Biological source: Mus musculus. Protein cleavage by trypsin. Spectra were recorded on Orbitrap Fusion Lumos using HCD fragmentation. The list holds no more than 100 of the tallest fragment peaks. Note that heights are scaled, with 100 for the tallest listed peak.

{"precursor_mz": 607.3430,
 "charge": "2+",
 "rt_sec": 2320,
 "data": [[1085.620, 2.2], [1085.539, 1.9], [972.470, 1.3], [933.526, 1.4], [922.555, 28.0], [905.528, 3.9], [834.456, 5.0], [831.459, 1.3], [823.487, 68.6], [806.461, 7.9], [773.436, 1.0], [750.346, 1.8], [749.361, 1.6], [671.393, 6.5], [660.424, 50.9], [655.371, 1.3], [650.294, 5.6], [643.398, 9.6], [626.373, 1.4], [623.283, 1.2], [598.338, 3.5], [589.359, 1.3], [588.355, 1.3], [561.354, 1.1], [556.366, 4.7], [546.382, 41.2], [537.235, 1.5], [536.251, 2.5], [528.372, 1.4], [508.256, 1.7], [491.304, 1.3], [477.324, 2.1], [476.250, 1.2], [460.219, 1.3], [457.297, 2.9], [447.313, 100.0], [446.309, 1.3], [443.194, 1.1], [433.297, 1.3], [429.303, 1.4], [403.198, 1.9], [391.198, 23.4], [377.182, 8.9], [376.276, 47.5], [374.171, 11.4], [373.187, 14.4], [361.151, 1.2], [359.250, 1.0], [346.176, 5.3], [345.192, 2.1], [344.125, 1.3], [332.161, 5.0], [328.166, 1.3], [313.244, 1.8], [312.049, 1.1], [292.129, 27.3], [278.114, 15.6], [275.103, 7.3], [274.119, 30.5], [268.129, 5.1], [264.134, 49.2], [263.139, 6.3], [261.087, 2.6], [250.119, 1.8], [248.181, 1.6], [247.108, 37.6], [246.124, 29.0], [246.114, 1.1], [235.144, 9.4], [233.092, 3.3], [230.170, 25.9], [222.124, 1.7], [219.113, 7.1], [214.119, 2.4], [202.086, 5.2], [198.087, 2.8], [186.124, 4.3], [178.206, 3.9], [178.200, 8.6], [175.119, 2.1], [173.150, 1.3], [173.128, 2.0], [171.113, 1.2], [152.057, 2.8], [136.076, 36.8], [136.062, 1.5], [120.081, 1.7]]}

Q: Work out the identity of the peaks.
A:
mz,ion
376.276,y1 +K[TMT6plex]
447.313,y2 +A
546.382,y3 +V
660.424,y4 +N
823.487,y5 +Y
922.555,y6 +V
1085.620,y7 +Y
292.129,b2 +QY
391.198,b3 +V
359.250,y1-NH3
429.303,y2-H2O
528.372,y3-H2O
643.398,y4-NH3
806.461,y5-NH3
905.528,y6-NH3
274.119,b2-H2O
275.103,b2-NH3
373.187,b3-H2O
374.171,b3-NH3
536.251,b4-H2O
537.235,b4-NH3
650.294,b5-H2O
749.361,b6-H2O
750.346,b6-NH3
264.134,a2
598.338,parent-H2O(2+)
171.113,internal-VA
186.124,internal-NV-CO
214.119,internal-NV
235.144,internal-YV-CO
250.119,internal-YN-CO
263.139,internal-YV
278.114,internal-YN
377.182,internal-VYN
476.250,internal-VYNV
136.076,Imm-Y
230.170,intact tag

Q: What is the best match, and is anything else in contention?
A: QYVYNVAK[TMT6plex]
Probability: 0.99
Also possible: nothing close

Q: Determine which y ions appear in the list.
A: y1, y2, y3, y4, y5, y6 and y7.

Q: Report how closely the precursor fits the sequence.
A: Theoretical m/z 607.3426; mass error +0.7 ppm.